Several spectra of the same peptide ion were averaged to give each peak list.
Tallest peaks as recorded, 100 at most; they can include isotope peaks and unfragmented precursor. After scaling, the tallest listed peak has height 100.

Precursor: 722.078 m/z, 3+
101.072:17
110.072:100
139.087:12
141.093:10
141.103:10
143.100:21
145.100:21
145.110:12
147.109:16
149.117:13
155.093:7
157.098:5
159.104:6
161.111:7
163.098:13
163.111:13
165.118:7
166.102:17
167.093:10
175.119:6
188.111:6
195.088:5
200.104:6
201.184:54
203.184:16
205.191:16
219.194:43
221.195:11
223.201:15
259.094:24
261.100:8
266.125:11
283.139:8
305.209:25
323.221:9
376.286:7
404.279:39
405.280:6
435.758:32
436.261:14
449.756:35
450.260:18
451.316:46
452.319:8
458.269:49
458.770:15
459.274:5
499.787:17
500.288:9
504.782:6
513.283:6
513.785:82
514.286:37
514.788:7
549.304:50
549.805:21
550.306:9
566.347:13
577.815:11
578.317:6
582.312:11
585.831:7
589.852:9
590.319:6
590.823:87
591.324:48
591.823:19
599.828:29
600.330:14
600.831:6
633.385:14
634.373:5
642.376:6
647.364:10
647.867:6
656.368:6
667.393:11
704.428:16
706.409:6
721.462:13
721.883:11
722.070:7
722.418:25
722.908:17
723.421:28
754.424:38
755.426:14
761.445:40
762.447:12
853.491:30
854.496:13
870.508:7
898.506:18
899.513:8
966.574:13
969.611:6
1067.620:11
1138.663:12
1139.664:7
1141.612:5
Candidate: [iTRAQ8plex]-VTQAGHQATIVSTDK[iTRAQ8plex] (prob. 99%)
Modifications: an iTRAQ 8-plex tag on the N-terminus and an iTRAQ 8-plex tag on K15
Chemical formula: C79[13C]14H158N26[15N]2O30
Theoretical neutral mass: 2163.2109 Da
Explained intensity: 59%
Bond coverage: 13 of 14
Organism: Escherichia coli
Peak labels: {"101.072": "immonium Q", "110.072": "immonium H", "167.093": "internal-GH-28", "195.088": "internal-GH", "200.104": "internal-QA", "266.125": "internal-HQ", "305.209": "intact tag", "376.286": "a(1)", "404.279": "b(1)", "405.280": "b(1)+i", "449.756": "b(6)^2", "450.260": "b(6)^2+i", "451.316": "y(1)", "452.319": "y(1)+i", "504.782": "b(7)-18^2", "513.785": "b(7)^2", "514.286": "b(7)^2+i", "514.788": "b(7)^2+2i", "549.304": "b(8)^2", "549.805": "b(8)^2+i", "550.306": "b(8)^2+2i", "566.347": "y(2)", "590.823": "b(9)-18^2", "591.324": "b(9)-18^2+i", "591.823": "b(9)-18^2+2i", "599.828": "b(9)^2", "600.330": "b(9)^2+i", "600.831": "b(9)^2+2i", "633.385": "b(3)", "647.364": "b(10)-18^2", "647.867": "b(10)-18^2+i", "656.368": "b(10)^2", "667.393": "y(3)", "704.428": "b(4)", "722.070": "p^3", "754.424": "y(4)", "755.426": "y(4)+i", "761.445": "b(5)", "762.447": "b(5)+i", "853.491": "y(5)", "854.496": "y(5)+i", "870.508": "a(6)", "898.506": "b(6)", "899.513": "b(6)+i", "966.574": "y(6)", "1067.620": "y(7)", "1138.663": "y(8)", "1139.664": "y(8)+i"}

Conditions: Sample organism: Escherichia coli. Fragmentation by HCD.